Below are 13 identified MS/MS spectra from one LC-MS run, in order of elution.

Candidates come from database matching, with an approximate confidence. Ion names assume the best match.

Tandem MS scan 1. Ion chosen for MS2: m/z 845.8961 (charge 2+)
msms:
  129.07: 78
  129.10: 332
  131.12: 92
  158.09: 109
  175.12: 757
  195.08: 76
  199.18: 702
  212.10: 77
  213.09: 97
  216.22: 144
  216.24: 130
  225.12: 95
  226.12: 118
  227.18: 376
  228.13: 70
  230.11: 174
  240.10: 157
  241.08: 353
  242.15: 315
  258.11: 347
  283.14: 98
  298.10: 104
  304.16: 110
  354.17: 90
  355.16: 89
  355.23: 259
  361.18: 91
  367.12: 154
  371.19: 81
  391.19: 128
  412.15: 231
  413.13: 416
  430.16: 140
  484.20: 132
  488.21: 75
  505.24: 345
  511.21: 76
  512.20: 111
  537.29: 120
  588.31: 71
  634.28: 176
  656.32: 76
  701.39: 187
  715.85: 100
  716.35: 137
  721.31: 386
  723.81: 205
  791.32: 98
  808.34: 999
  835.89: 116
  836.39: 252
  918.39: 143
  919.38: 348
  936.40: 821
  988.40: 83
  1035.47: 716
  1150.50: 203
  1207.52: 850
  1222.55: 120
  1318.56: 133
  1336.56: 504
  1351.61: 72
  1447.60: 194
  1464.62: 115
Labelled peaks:
- 158.09: y1-NH3
- 175.12: y1
- 199.18: a2
- 227.18: b2
- 228.13: int(VQ)
- 230.11: int(QE-CO)
- 240.10: int(QE-H2O)
- 242.15: int(LQ)
- 258.11: int(QE)
- 304.16: y2
- 355.23: b3
- 371.19: int(LQE)
- 391.19: y3
- 430.16: int(QEGD)
- 488.21: y4-NH3
- 505.24: y4
- 634.28: y5
- 656.32: b6
- 721.31: y6
- 723.81: y13-H2O++
- 791.32: y7-NH3
- 808.34: y7
- 918.39: y8-H2O
- 919.38: y8-NH3
- 936.40: y8
- 1035.47: y9
- 1150.50: y10
- 1207.52: y11
- 1336.56: y12
- 1447.60: y13-NH3
- 1464.62: y13
Putative IDs:
#1 ILQEGDVQSSENSER (0.99)

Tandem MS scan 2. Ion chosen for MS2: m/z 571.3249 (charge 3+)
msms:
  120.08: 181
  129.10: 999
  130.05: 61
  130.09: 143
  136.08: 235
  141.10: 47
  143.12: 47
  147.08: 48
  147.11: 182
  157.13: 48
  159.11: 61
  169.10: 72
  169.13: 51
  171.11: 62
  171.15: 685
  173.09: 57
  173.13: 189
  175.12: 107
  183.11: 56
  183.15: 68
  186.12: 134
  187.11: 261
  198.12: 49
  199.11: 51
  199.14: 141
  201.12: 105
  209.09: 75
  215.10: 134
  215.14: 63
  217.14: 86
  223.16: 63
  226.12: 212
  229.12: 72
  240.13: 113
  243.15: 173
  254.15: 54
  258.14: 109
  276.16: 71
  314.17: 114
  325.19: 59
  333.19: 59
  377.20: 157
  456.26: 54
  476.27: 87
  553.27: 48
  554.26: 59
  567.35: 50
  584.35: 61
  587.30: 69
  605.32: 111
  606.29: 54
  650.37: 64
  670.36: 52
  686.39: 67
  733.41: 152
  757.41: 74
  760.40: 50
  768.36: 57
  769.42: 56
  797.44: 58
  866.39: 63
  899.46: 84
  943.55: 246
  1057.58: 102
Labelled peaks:
- 129.10: y1-H2O
- 130.09: y1-NH3
- 147.11: y1
- 171.15: a2
- 199.14: b2
- 258.14: y2-H2O
- 276.16: y2
- 314.17: b3
- 325.19: int(NPI)
- 377.20: y3
- 456.26: int(VNKN)
- 476.27: y4
- 567.35: int(PIKEV)
- 587.30: y5-H2O
- 605.32: y5
- 650.37: y11++
- 733.41: y6
- 757.41: y13++
- 769.42: b7
- 943.55: y8
- 1057.58: y9
Putative IDs:
#1 VVDVNKNPIKEVTEK (0.99)

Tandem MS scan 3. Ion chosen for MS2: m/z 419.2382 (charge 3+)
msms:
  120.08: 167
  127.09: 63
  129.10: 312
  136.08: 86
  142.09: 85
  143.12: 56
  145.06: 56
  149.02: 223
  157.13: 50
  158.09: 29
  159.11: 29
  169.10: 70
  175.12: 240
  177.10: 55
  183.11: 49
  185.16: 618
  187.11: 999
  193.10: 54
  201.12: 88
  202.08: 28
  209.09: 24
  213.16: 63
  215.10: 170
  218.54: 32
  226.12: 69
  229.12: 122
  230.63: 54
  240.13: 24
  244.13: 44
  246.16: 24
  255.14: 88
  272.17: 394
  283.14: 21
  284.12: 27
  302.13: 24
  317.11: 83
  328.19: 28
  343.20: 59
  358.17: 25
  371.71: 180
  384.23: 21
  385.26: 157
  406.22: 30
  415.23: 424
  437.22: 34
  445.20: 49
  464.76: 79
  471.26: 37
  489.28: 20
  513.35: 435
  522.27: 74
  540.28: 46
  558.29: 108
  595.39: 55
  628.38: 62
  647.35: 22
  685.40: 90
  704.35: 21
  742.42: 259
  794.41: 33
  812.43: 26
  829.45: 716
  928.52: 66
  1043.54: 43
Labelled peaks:
- 158.09: y1-NH3
- 175.12: y1
- 185.16: a2
- 213.16: b2
- 246.16: y2
- 328.19: b3
- 406.22: y8-H2O++
- 415.23: y8++
- 464.76: y9++
- 522.27: y10++
- 812.43: y8-NH3
- 829.45: y8
- 928.52: y9
- 1043.54: y10
Putative IDs:
#1 VIDVLDQAGVAR (0.90)

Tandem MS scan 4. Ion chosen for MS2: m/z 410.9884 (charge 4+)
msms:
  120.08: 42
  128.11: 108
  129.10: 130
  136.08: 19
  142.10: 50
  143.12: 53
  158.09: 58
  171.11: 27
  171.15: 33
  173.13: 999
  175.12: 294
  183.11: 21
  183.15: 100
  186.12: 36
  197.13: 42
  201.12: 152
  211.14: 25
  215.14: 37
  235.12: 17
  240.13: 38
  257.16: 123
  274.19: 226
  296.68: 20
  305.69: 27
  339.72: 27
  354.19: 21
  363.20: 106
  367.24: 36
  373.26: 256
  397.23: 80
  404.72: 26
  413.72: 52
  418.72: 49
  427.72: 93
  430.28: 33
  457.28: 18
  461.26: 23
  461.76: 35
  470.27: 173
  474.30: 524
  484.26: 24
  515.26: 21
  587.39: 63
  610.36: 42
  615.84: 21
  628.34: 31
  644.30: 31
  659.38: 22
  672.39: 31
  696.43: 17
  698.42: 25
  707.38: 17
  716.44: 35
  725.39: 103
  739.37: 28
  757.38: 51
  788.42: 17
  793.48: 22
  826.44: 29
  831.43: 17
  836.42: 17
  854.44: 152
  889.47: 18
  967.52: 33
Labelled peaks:
- 158.09: y1-NH3
- 173.13: a2
- 175.12: y1
- 183.11: b2-H2O
- 183.15: int(IP-CO)
- 197.13: int(IT-H2O)
- 201.12: b2
- 211.14: int(IP)
- 215.14: int(IT)
- 257.16: y2-NH3
- 274.19: y2
- 339.72: b6-NH3++
- 367.24: int(PIR)
- 373.26: y3
- 397.23: b7-NH3++
- 457.28: y4-NH3
- 474.30: y4
- 515.26: int(RKDD)
- 587.39: y5
- 610.36: int(PIRKD)
- 615.84: y10++
- 672.39: y11++
- 698.42: y6-H2O
- 725.39: int(PIRKDD)
Putative IDs:
#1 SIPIRKDDEITVVR (0.99)

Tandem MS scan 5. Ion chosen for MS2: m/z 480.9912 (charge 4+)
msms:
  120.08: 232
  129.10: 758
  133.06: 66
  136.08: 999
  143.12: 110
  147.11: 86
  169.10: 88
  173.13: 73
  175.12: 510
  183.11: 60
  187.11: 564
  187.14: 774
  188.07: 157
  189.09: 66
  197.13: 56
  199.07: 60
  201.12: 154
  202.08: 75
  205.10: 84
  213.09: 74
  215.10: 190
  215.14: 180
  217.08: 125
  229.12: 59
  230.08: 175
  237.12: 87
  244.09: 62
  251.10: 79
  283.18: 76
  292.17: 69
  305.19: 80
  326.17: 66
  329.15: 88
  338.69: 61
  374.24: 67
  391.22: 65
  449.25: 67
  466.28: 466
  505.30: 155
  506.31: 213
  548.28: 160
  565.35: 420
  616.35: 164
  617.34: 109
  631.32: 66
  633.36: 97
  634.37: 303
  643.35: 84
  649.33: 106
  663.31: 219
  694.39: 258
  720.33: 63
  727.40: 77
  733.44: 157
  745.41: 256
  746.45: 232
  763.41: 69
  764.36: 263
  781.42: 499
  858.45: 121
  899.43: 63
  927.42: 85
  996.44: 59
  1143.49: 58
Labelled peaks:
- 136.08: immonium Y
- 175.12: y1
- 283.18: y4++
- 329.15: b4
- 338.69: y5-H2O++
- 391.22: y6++
- 449.25: y3-NH3
- 466.28: y3
- 548.28: int(DYRL)
- 565.35: y4
- 694.39: y5
- 763.41: y6-H2O
- 781.42: y6
Putative IDs:
#1 GGVDYRLDTYSEVYKR (0.90)

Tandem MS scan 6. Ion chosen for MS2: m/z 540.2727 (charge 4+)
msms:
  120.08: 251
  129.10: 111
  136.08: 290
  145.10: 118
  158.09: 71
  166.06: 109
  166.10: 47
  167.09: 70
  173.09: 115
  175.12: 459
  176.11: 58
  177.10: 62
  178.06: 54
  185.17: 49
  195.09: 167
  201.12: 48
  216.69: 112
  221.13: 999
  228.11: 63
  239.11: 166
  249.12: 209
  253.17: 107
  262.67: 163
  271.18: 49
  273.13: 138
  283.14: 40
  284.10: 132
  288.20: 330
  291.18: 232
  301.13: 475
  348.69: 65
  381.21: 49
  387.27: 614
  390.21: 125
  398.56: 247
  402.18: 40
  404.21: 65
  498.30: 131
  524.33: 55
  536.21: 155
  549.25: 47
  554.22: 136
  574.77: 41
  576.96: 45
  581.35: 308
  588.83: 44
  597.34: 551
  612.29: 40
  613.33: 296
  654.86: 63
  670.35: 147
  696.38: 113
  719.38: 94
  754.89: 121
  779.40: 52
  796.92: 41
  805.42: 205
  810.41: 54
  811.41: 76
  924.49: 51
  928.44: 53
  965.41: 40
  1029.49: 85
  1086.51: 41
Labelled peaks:
- 120.08: immonium F
- 136.08: immonium Y
- 145.10: int(TA-CO)
- 158.09: y1-NH3
- 167.09: int(GH-CO)
- 173.09: int(TA)
- 175.12: y1
- 195.09: int(GH)
- 221.13: a2
- 239.11: int(HT)
- 249.12: b2
- 262.67: y4++
- 271.18: y2-NH3
- 273.13: int(YH-CO)
- 288.20: y2
- 291.18: y5++
- 301.13: int(YH)
- 348.69: y6++
- 387.27: y3
- 398.56: y10+++
- 402.18: int(YHT)
- 498.30: int(DIRI)
- 524.33: y4
- 549.25: b4
- 581.35: y5
- 588.83: y10-NH3++
- 597.34: y10++
- 696.38: y6
- 719.38: y12++
- 754.89: y13++
- 805.42: y14++
- 811.41: y7
- 924.49: y8
- 965.41: b8
Putative IDs:
#1 TFYHTAEDIRIDDGHVLR (0.99)

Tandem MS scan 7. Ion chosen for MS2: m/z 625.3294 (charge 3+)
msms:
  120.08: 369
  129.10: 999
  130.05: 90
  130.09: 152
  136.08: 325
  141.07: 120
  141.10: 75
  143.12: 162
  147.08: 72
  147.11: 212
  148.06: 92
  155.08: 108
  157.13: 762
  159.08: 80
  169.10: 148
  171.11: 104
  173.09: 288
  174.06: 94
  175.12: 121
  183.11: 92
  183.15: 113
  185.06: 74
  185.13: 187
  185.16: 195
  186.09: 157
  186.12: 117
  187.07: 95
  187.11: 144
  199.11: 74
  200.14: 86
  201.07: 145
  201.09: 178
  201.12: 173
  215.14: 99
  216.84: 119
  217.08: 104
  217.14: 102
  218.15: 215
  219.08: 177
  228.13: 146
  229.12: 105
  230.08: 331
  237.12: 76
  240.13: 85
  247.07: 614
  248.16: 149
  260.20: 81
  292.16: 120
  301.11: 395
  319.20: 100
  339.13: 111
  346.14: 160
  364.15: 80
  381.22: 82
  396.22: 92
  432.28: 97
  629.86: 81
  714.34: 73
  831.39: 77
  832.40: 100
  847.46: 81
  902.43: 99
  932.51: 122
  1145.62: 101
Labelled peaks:
- 129.10: y1-H2O
- 130.09: y1-NH3
- 147.11: y1
- 157.13: a2
- 185.13: b2
- 248.16: y2
- 319.20: y3
- 432.28: y4
- 629.86: y11++
- 932.51: y8
- 1145.62: y10
Putative IDs:
#1 ALDNAMLNVEQKDIATK (0.99)

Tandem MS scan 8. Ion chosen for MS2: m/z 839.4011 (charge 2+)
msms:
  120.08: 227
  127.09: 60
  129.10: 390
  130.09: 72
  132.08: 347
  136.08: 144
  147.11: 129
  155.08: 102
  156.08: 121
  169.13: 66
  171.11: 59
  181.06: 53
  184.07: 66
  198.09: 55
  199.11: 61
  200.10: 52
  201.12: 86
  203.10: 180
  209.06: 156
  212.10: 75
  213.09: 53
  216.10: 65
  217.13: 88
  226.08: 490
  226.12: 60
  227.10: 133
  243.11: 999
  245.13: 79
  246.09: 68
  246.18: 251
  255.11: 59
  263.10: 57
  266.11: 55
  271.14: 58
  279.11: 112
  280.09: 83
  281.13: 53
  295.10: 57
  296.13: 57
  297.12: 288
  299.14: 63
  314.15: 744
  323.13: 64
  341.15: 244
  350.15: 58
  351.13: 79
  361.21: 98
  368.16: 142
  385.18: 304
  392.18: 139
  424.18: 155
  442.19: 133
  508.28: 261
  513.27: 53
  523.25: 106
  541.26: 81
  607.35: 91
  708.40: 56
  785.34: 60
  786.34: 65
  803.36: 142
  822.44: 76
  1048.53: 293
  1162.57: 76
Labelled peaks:
- 120.08: immonium F
- 129.10: y1-H2O
- 130.09: y1-NH3
- 147.11: y1
- 198.09: int(NT-H2O)
- 199.11: int(PE-CO)
- 200.10: int(QA)
- 201.12: int(TV)
- 212.10: int(NP)
- 216.10: int(NT)
- 226.08: b2-NH3
- 227.10: int(PE)
- 243.11: b2
- 246.09: int(MN)
- 246.18: y2
- 263.10: int(FD)
- 271.14: int(QAA)
- 296.13: b3-H2O
- 297.12: b3-NH3
- 314.15: b3
- 323.13: int(NPE-H2O)
- 341.15: int(NPE)
- 361.21: y3
- 368.16: b4-NH3
- 385.18: b4
- 442.19: int(PENT)
- 508.28: y4
- 541.26: int(PENTV)
- 607.35: y5
- 708.40: y6
- 822.44: y7
- 1048.53: y9
- 1162.57: y10
Putative IDs:
#1 NQAAMNPENTVFDVK (0.99)

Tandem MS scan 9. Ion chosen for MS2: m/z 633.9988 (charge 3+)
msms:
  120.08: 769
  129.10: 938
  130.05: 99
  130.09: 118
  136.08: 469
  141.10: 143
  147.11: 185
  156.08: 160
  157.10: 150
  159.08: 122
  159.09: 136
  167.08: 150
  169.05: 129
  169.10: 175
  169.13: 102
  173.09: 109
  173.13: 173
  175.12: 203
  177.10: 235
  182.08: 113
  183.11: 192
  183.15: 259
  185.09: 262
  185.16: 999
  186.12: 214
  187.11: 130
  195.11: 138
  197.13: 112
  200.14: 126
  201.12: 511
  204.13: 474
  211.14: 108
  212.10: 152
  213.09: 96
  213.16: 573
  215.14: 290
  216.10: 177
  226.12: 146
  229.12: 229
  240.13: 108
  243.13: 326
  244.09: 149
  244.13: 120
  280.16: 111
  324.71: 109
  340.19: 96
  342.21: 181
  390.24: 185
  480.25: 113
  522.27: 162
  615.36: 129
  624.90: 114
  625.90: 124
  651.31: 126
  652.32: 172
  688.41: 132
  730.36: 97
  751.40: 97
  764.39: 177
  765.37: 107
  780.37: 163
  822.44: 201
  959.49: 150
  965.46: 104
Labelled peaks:
- 120.08: immonium F
- 129.10: y1-H2O
- 130.09: y1-NH3
- 147.11: y1
- 185.16: a2
- 186.12: y2-H2O
- 187.11: y2-NH3
- 204.13: y2
- 213.16: b2
- 216.10: int(TGG)
- 244.09: int(GGE)
- 244.13: y5-H2O++
- 342.21: b3
- 390.24: y4
- 480.25: y9++
- 730.36: y15++
- 751.40: y7
- 822.44: y8
- 959.49: y9
Putative IDs:
#1 VLEVTGGEGVHAVFDSVGK (0.99)

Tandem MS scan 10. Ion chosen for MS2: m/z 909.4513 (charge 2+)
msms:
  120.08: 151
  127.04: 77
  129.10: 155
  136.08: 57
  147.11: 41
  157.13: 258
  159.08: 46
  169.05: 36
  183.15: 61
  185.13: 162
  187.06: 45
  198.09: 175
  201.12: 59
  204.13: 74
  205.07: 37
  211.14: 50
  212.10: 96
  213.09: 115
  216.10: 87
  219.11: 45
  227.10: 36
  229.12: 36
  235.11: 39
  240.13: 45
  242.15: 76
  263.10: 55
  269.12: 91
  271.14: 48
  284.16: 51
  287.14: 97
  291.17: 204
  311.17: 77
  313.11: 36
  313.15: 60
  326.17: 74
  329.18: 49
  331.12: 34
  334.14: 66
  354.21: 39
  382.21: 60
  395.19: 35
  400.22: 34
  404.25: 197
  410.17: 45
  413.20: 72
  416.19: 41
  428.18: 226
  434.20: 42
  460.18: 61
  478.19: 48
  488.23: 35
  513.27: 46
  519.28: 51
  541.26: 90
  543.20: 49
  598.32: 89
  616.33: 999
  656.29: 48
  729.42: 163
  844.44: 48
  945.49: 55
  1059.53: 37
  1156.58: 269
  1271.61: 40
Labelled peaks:
- 120.08: immonium F
- 129.10: y1-H2O
- 147.11: y1
- 157.13: a2
- 159.08: int(SA)
- 183.15: int(IP-CO)
- 185.13: b2
- 198.09: int(NT-H2O)
- 201.12: int(LS)
- 204.13: y2
- 211.14: int(IP)
- 212.10: int(PN)
- 213.09: int(DP)
- 216.10: int(NT)
- 219.11: int(AF)
- 229.12: int(DI)
- 235.11: int(FD-CO)
- 242.15: b3
- 263.10: int(FD)
- 291.17: y3
- 311.17: b4-H2O
- 313.11: int(NTD-H2O)
- 313.15: int(PNT)
- 326.17: int(DIP)
- 329.18: b4
- 331.12: int(NTD)
- 334.14: int(AFD)
- 382.21: b5-H2O
- 404.25: y4
- 413.20: int(PDLS)
- 428.18: int(DPNT)
- 541.26: int(PNTDI)
- 598.32: y6-H2O
- 616.33: y6
- 729.42: y7
- 844.44: y8
- 945.49: y9
- 1059.53: y10
- 1156.58: y11
- 1271.61: y12
Putative IDs:
#1 AIGSAFDPNTDIPDLSGK (0.99)

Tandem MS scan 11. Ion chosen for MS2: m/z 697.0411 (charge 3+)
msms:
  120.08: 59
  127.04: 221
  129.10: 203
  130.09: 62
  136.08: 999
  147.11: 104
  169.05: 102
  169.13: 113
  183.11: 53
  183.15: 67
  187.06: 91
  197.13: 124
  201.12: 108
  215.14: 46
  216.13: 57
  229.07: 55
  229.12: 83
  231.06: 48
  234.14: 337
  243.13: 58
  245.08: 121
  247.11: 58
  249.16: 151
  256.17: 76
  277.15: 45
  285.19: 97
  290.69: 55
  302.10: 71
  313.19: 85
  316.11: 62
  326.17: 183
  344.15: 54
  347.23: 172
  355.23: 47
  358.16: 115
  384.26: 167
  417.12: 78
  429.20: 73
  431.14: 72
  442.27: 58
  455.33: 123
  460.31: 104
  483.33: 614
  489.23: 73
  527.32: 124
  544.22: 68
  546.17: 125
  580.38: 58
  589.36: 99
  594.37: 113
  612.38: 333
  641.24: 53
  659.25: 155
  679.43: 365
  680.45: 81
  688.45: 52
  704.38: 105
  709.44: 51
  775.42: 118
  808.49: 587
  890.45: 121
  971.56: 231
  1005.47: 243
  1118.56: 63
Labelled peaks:
- 129.10: y1-H2O
- 130.09: y1-NH3
- 136.08: immonium Y
- 147.11: y1
- 169.13: int(VP-CO)
- 183.11: int(IS-H2O)
- 197.13: int(VP)
- 201.12: int(IS)
- 215.14: int(EL-CO)
- 216.13: y2-H2O
- 229.12: int(VE)
- 231.06: int(DD)
- 234.14: y2
- 243.13: int(EL)
- 245.08: int(DE)
- 249.16: int(YL-CO)
- 256.17: int(GVV)
- 277.15: int(YL)
- 285.19: b3
- 290.69: b6++
- 302.10: int(DDA)
- 316.11: int(ADE)
- 326.17: int(PVE)
- 344.15: int(LDD)
- 347.23: y3
- 355.23: int(GVVV)
- 358.16: int(DEL)
- 384.26: b4
- 417.12: int(DDAD)
- 429.20: int(ADEL)
- 431.14: int(DADE)
- 455.33: a5
- 460.31: y4
- 483.33: b5
- 489.23: int(PVEY)
- 580.38: b6
- 589.36: y5
- 704.38: y6
- 775.42: y7
- 808.49: b8
- 890.45: y8
- 971.56: b9
- 1005.47: y9
- 1118.56: y10
Putative IDs:
#1 KGVVVPVEYLDDADELISK (0.99)

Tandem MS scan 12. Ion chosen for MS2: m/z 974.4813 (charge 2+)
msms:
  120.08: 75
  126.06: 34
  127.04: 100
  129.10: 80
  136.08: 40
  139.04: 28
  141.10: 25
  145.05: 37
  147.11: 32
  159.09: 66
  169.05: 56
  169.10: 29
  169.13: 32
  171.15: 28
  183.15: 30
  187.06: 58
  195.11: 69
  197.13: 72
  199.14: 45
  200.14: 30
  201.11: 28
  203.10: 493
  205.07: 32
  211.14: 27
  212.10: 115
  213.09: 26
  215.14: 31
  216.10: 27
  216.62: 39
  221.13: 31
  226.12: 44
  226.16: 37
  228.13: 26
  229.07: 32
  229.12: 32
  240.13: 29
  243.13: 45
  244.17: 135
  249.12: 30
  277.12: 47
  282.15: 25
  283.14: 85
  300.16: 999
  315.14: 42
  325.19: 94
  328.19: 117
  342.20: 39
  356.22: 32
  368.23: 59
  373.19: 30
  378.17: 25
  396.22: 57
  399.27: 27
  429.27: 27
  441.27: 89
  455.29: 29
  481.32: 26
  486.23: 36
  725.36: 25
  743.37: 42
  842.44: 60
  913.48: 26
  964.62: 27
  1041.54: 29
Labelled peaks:
- 120.08: immonium F
- 159.09: immonium W
- 195.11: int(PP)
- 203.10: y2
- 221.13: int(TF-CO)
- 229.12: int(EV)
- 249.12: int(TF)
- 277.12: int(FE)
- 282.15: y3-H2O
- 300.16: y3
- 378.17: int(TFE)
- 486.23: b4
- 725.36: b6-H2O
- 743.37: b6
- 842.44: b7
- 913.48: b8
- 1041.54: b9
Putative IDs:
#1 LGWEKEVAQTFEVMPPS (0.90)

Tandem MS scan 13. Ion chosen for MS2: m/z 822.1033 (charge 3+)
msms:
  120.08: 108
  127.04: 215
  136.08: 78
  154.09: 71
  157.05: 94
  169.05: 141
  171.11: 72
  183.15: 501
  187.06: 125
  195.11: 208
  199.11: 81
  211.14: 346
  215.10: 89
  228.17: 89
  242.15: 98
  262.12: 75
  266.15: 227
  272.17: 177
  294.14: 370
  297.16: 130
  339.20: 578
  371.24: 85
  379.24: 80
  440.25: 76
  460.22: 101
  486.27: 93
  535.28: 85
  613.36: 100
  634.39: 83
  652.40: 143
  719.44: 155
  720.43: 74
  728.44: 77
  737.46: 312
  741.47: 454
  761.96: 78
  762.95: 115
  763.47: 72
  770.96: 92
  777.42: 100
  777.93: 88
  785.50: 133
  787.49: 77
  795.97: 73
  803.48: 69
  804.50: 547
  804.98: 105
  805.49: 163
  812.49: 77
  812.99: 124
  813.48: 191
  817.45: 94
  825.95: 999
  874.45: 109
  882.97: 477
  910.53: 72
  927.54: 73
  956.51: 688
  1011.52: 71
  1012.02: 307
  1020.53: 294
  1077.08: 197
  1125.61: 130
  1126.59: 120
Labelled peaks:
- 120.08: immonium F
- 171.11: int(AV)
- 183.15: int(PL-CO)
- 199.11: int(TP)
- 211.14: int(PL)
- 215.10: b2
- 242.15: int(LQ)
- 262.12: int(FN)
- 272.17: y2
- 294.14: b3-H2O
- 297.16: int(PAQ)
- 339.20: int(PLQ)
- 371.24: y6++
- 440.25: int(TPLQ)
- 486.27: int(PLQF)
- 613.36: y11++
- 741.47: y6
- 777.42: y14++
- 825.95: y15++
- 874.45: y16-NH3++
- 882.97: y16++
- 927.54: y8
- 956.51: y17++
- 1011.52: y18-H2O++
- 1012.02: y18-NH3++
- 1020.53: y18++
- 1077.08: y19++
- 1125.61: y20++
Putative IDs:
#1 [Acetyl]-ATPLQFNPAQEQAVADILSRPR (0.99)

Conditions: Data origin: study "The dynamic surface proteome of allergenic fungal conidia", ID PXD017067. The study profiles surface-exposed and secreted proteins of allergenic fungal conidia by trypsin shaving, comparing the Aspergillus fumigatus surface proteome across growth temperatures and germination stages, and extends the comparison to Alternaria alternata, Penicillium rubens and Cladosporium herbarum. Experimental condition: organism: Alternaria alternata; material: resting conidia. Protease: trypsin. MS instrument: Q Exactive.